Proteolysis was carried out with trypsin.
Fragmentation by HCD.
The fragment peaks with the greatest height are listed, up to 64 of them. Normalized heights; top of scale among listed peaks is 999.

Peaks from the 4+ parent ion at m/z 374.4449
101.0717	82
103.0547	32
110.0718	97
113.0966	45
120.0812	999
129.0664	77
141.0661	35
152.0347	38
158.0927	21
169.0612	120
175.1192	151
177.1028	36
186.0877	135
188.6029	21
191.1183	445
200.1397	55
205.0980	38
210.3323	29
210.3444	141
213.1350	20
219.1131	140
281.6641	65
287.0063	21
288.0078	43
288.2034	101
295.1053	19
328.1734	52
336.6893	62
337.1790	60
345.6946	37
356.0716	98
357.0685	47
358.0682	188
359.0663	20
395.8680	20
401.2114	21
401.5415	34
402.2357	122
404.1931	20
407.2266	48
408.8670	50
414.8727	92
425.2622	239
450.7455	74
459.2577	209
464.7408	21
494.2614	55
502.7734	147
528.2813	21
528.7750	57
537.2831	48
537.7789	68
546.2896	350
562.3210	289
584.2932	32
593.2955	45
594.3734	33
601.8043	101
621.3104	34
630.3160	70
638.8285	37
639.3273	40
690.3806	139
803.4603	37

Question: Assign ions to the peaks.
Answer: 101.0717 (imm. Q); 110.0718 (imm. H); 120.0812 (imm. F); 158.0927 (y1-NH3); 175.1192 (y1); 177.1028 (internal-FG-CO); 186.0877 (internal-GQ); 191.1183 (a2); 205.0980 (internal-FG); 213.1350 (y3^2); 219.1131 (b2); 281.6641 (y4^2); 288.2034 (y2); 337.1790 (y5-NH3^2); 345.6946 (y5^2); 402.2357 (y6^2); 404.1931 (b4); 425.2622 (y3); 450.7455 (y7-NH3^2); 459.2577 (y7^2); 494.2614 (y8-NH3^2); 502.7734 (y8^2); 537.2831 (y9-H2O^2); 537.7789 (y9-NH3^2); 546.2896 (y9^2); 562.3210 (y4); 601.8043 (y10-NH3^2); 630.3160 (y11-NH3^2); 638.8285 (y11^2); 639.3273 (y11^2 isotope); 690.3806 (y5); 803.4603 (y6)

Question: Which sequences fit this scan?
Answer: AFGQSSNLQHHLR
Confidence: 99%

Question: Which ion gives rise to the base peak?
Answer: Identity of m/z 120.0812: imm. F - the immonium ion of phenylalanine.